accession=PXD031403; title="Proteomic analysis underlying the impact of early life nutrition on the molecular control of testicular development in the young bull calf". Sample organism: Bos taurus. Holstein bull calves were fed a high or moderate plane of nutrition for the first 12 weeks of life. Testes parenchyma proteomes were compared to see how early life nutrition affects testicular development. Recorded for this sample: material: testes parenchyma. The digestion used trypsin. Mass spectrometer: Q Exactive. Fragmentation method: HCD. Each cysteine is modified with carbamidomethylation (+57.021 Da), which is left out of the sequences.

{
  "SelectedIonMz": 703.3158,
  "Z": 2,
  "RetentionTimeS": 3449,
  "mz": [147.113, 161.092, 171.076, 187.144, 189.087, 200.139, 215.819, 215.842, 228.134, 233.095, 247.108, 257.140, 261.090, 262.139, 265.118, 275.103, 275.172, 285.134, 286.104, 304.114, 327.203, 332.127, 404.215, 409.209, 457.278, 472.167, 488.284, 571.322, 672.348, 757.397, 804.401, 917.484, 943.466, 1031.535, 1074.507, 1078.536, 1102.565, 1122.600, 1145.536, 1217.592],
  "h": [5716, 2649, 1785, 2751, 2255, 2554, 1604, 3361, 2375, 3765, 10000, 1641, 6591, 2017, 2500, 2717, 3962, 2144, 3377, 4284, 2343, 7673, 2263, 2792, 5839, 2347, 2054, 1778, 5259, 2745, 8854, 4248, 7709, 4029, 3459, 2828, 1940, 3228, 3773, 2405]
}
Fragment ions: 943.466 is y8, 332.127 is b3, 261.090 is b2, 457.278 is y4, 147.113 is y1, 1145.536 is y10, 233.095 is a2, 1074.507 is y9, 757.397 is y6, 571.322 is y5
Sequence: MEAMGEWNPNVK (firm, 99%)
Modified residues: none; Elemental formula: C60H92N16O19S2; Calculated mass: 1404.6166 Da; Precursor error: +0.3 ppm; Matched intensity: 34%; Cleavages seen: 7 of 11; Measured neutral mass: 1404.617 Da; Order not shown by the fragments: M1-E2, G5-E6, P9-V11